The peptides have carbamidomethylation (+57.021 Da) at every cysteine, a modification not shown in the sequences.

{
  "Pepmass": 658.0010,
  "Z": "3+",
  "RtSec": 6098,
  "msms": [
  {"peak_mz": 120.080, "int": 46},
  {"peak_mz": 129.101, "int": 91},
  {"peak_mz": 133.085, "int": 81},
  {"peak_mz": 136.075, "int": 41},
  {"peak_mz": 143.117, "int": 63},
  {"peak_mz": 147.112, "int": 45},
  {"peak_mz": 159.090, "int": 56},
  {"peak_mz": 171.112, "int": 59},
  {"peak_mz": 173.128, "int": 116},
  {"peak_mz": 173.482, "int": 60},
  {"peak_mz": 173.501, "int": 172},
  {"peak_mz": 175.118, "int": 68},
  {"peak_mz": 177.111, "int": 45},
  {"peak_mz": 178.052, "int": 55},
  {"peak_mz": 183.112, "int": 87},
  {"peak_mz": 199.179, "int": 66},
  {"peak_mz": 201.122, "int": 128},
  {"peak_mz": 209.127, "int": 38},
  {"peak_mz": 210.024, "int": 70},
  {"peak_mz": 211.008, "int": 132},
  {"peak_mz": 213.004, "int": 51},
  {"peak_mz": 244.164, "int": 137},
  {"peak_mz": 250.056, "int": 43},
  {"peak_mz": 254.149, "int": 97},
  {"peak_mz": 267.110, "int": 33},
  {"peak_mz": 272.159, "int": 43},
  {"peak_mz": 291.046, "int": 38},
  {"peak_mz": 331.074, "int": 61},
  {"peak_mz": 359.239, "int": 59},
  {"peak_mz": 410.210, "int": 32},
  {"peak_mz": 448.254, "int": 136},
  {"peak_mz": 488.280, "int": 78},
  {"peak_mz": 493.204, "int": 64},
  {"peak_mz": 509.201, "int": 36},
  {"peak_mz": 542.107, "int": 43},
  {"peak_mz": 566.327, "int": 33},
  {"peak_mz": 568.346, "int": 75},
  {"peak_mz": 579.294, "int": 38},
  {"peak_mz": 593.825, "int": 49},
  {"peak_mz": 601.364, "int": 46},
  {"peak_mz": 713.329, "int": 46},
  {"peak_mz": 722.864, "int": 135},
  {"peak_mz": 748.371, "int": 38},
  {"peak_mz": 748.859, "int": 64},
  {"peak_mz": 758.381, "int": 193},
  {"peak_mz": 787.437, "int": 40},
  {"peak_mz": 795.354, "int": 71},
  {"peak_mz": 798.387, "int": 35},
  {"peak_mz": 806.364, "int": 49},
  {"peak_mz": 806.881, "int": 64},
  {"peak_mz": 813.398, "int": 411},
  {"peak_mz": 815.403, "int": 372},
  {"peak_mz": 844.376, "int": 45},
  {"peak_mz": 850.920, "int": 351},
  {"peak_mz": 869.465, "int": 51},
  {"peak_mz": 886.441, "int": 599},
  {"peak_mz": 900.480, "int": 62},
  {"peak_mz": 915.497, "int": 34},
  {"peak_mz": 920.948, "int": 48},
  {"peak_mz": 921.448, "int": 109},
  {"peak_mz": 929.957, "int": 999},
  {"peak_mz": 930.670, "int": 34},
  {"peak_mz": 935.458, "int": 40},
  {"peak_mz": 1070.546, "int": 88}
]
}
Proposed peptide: ISAANAEERDQWIEAIR 99%
Chemical formula: C84H134N26O29
Precursor error: +0.1 ppm
Explained intensity: 59%
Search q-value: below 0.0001
Species: Mus musculus
Neutral mass: 1970.981 Da
Residues whose order the peaks leave open: R9-D10, A15-I16
Fragment ions:
- y1+, 175.118
- y3+, 359.239
- y4+, 488.280
- y5+, 601.364
- y6+, 787.437
- y7+, 915.497
- y9++, 593.825
- y11++, 722.864
- y12++, 758.381
- y13++, 815.403
- y14++, 850.920
- y15++, 886.441
- y16++, 929.957
- b2+, 201.122
- b3+, 272.159
- y13-NH3++, 806.881
- y16-H2O++, 920.948
- y16-NH3++, 921.448
- b2-H2O+, 183.112
- b3-H2O+, 254.149
- b14-H2O++, 798.387
- a2+, 173.128
- a3+, 244.164
- imm W, 159.090

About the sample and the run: This one is from Mus musculus. Proteins were proteolysed with trypsin. Run on Orbitrap Fusion Lumos, fragmented with HCD.